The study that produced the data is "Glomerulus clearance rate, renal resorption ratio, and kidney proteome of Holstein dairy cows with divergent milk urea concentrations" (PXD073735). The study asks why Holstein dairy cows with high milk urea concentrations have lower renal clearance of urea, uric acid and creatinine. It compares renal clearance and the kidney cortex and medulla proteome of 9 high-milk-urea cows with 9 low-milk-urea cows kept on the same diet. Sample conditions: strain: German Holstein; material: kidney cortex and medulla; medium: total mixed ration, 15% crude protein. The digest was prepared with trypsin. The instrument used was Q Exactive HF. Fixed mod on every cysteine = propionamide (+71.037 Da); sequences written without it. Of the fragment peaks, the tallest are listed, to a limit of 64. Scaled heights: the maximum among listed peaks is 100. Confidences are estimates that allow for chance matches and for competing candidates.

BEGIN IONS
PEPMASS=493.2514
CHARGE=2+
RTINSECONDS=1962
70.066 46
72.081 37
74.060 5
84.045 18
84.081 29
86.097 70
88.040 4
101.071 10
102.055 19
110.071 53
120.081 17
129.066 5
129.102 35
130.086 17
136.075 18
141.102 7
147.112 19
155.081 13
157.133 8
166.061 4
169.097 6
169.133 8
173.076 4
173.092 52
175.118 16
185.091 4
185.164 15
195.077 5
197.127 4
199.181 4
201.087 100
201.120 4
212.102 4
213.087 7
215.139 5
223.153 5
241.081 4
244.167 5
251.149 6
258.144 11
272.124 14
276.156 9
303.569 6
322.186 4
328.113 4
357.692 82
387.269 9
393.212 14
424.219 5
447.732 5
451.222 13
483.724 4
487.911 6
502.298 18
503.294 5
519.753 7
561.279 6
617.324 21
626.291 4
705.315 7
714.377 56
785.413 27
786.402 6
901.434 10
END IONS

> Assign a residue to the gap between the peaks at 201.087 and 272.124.
The gap equals 71.037 and corresponds to alanine (A), which has a residue mass of 71.037.

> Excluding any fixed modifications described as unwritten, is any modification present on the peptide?
No, none to report.

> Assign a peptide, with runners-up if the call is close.
AEAPDDLVR, 99%

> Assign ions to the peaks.
imm. P = 70.07, imm. V = 72.08, imm. E-H2O = 84.05, imm. L/I = 86.10, imm. D = 88.04, imm. E = 102.06, AP-CO internal = 141.10, AP internal = 169.10, a2 = 173.09, y1 = 175.12, PD-CO internal = 185.09, b2 = 201.09, PD internal = 213.09, b3 = 272.12, PDD internal = 328.11, y6++ = 357.69, y3 = 387.27, y7++ = 393.21, y4 = 502.30, y5 = 617.32, y6 = 714.38, y7 = 785.41

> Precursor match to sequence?
The calculated value is m/z 493.2511, and the resulting error is +0.6 ppm.

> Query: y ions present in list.
y1, y3, y4, y5, y6 and y7.

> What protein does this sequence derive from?
Mitochondrial intermediate peptidase (MIPEP, A0AAA9SQY1), residues 388 to 396.

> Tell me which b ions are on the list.
b2 and b3.